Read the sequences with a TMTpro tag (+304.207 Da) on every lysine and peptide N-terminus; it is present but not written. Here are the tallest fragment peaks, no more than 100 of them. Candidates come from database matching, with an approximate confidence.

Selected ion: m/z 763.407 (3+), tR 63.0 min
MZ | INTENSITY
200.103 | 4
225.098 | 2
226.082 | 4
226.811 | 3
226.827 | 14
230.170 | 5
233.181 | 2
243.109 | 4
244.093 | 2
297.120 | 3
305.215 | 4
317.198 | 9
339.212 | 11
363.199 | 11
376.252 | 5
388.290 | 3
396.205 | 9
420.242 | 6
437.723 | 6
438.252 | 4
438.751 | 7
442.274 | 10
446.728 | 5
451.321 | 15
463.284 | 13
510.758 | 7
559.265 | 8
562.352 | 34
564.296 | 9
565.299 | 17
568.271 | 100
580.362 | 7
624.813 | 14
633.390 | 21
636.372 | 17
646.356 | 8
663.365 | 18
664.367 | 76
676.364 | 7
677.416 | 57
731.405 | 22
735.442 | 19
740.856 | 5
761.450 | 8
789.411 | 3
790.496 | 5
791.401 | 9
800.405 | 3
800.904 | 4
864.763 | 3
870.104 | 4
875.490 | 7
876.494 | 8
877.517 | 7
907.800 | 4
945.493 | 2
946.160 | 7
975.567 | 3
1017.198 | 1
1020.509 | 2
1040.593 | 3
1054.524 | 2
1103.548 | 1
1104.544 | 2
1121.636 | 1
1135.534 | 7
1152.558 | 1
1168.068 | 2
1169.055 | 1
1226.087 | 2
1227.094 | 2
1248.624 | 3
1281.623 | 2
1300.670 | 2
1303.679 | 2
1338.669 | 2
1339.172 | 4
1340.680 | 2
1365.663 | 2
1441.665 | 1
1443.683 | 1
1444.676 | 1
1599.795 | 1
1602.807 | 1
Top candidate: HYADTQDLYSLPEK (0.99)
Modifications: only the fixed ones
Elemental formula: C91[13C]14H160N20[15N]4O32
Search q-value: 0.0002
Fragment annotation: 244.093 int. QD | 305.215 cleaved tag | 339.212 y3++ | 396.205 b4++ | 437.723 b5-H2O++ | 442.274 b1+ | 446.728 b5++ | 451.321 y1+ | 510.758 b6++ | 559.265 b7-H2O++ | 562.352 y2-H2O+ | 568.271 b7++ | 580.362 y2+ | 624.813 b8++ | 677.416 y3+ | 740.856 b10-H2O++ | 790.496 y4+ | 791.401 b4+ | 1020.509 b6+ | 1040.593 y6+ | 1135.534 b7+ | 1248.624 b8+

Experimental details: Digest: trypsin. Data were collected on Orbitrap Fusion Lumos.